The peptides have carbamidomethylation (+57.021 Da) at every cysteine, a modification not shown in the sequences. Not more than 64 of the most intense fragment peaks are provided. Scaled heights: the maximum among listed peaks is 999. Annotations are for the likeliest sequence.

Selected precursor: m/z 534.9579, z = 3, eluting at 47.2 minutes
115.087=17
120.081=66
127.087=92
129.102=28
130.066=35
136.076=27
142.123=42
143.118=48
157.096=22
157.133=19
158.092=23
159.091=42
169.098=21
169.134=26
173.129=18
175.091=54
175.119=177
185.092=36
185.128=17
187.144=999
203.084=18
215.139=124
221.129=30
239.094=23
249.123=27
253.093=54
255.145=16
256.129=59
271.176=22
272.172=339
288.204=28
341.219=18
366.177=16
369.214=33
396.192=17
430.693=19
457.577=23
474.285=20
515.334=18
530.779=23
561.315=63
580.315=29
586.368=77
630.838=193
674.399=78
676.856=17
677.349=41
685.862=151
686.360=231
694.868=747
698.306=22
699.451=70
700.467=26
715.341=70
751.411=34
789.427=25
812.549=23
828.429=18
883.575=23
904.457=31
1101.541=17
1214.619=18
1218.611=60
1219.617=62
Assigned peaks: 158.092 is y1-NH3, 159.091 is imm. W, 175.119 is y1, 187.144 is a2, 215.139 is b2, 271.176 is y2-NH3, 288.204 is y2, 474.285 is y3, 530.779 is y8++, 561.315 is y4, 580.315 is y9++, 630.838 is y10++, 674.399 is y5, 685.862 is y11-H2O++, 686.360 is y11-NH3++, 694.868 is y11++, 751.411 is y12++, 789.427 is y6, 904.457 is y7
Call: TIQTVRDDISWLR
Match confidence: 0.99
Modifications: none; Molecular formula: C70H115N21O22; Theoretical neutral mass: 1601.8526 Da; Share of listed intensity explained: 63%; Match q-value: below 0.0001; Taxon: Frankia alni; Precursor neutral mass: 1601.852 Da; Order not shown by the fragments: none
Likely also present: SPALIAVVAAR (2+), giving 185.092 is b2, 256.129 is b3, 369.214 is b4, 515.334 is y5, 586.368 is y6, 699.451 is y7, 883.575 is y9

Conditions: This one is from Frankia alni ACN14a. Experimental condition: strain: ACN14a. Protease for the digest: trypsin. Instrument = Q Exactive.